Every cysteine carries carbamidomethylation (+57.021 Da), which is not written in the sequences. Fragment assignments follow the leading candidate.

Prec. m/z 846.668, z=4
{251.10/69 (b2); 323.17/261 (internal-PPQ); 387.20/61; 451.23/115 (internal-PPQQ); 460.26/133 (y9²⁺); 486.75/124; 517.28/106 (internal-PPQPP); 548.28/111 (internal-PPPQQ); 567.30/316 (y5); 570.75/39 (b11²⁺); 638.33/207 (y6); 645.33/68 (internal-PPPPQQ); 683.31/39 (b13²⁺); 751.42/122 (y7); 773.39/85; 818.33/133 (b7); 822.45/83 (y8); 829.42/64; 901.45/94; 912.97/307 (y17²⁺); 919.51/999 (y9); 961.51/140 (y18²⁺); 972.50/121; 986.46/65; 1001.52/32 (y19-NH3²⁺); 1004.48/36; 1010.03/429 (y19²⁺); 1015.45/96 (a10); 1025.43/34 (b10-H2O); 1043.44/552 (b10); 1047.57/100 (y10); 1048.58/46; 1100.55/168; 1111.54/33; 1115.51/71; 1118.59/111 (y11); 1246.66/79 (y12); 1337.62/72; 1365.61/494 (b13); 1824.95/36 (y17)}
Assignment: YSEATEHPGAPPQPPPPQQQQAQPALAPHSAR (prob. 0.90)
PTMs: none | Intensity explained: 83% | Bond coverage: 15 of 31 | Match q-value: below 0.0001 | Source protein: Microtubule associated protein 6 (MAP6, A0A5F8AFI8) | Position in protein: 33-64 | Organism: Macaca mulatta | Measured neutral mass: 3382.643 Da

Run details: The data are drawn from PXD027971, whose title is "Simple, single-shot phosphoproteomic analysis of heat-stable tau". The study covers Macaca mulatta and Rattus norvegicus. The peptides come from proteins digested with trypsin. Acquisition was done on Q Exactive.